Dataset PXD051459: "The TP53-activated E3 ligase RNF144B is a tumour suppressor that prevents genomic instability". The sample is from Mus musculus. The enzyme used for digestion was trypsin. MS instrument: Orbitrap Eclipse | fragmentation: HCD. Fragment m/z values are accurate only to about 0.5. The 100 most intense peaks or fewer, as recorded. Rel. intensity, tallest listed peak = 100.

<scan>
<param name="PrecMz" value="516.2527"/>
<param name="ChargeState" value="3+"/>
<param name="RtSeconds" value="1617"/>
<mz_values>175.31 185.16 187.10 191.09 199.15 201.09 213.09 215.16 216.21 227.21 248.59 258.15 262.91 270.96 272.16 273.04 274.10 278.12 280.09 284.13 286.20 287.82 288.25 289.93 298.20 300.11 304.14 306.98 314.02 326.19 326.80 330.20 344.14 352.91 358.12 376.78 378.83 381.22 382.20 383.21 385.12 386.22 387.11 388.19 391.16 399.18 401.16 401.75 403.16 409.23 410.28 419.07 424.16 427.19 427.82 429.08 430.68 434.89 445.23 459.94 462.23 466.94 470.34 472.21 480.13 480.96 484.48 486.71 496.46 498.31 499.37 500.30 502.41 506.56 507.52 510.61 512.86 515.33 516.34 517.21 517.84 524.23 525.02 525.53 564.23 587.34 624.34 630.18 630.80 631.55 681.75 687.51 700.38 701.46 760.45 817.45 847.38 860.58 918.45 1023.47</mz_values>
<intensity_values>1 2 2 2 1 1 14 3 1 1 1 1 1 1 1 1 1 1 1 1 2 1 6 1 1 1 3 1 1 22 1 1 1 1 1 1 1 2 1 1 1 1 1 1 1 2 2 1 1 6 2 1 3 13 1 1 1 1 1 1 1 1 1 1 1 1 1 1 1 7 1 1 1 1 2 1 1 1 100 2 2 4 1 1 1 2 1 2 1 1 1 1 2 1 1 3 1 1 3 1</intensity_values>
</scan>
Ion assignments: 288.25: y2; 403.16: y3; 500.30: y4; 587.34: y5; 700.38: y6; 1023.47: y8; 286.20: b2; 847.38: b6; 424.16: b6^2; 258.15: a2; 701.46: y6 isotope
Peptide call: RETHYC[Carbamidomethyl]LSPDIR
Confidence in the match: 99%
PTMs: carbamidomethylation on C6
Chemical formula: C65H103N21O21S
Calculated mass: 1545.7358 Da
Mass error: +0.3 ppm
Share of listed intensity explained: 7%
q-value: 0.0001
Protein match: E3 ubiquitin-protein ligase RNF213 (Rnf213, E9Q555)
Protein positions: 1183-1194
Observed mass: 1545.736 Da